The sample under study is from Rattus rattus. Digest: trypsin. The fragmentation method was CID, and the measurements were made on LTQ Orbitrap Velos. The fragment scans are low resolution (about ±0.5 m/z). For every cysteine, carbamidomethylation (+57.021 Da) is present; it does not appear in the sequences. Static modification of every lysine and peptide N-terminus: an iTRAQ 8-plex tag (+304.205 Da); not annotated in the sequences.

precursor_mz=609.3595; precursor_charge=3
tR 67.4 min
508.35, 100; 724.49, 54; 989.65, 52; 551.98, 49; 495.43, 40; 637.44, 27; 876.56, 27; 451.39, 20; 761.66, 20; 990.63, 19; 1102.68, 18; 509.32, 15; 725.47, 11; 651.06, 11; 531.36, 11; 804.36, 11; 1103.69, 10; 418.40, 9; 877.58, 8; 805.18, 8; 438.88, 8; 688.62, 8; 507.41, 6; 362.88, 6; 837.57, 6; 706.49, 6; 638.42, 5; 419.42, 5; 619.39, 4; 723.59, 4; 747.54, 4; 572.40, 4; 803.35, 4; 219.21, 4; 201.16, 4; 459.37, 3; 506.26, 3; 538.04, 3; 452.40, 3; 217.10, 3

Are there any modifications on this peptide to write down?
Nope.

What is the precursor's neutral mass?
1825.057 Da, obtained as 3 × (m/z − 1.00728).

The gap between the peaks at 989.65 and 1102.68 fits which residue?
It works out to 113.03, which fits leucine or isoleucine (L/I) (residue mass 113.08).

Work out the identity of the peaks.
- 451.39: y1
- 508.35: y2
- 637.44: y3
- 724.49: y4
- 362.88: y4++
- 837.57: y5
- 418.40: b1
- 747.54: b4
- 876.56: b5
- 438.88: b5++
- 989.65: b6
- 495.43: b6++
- 1102.68: b7
- 551.98: b7++
- 688.62: b10++
- 619.39: y3-H2O
- 706.49: y4-H2O
- 651.06: b9-H2O++
- 531.36: b2 or y7-H2O++
- 452.40: y1 iso1
- 509.32: y2 iso1
- 638.42: y3 iso1
- 725.47: y4 iso1
- 877.58: b5 iso1
- 990.63: b6 iso1
- 1103.69: b7 iso1

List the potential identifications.
ILSEELISEGK 0.99

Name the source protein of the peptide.
ADP-sugar pyrophosphatase (Nudt5, Q6AY63, Rattus norvegicus), residues 17 to 27.

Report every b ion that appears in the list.
b1, b4, b5, b6, b7 and b10.

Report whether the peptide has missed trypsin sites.
None.

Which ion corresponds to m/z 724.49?
The peak at m/z 724.49 is assigned to y4, which represents the last 4 residues (SEGK), charge 1+.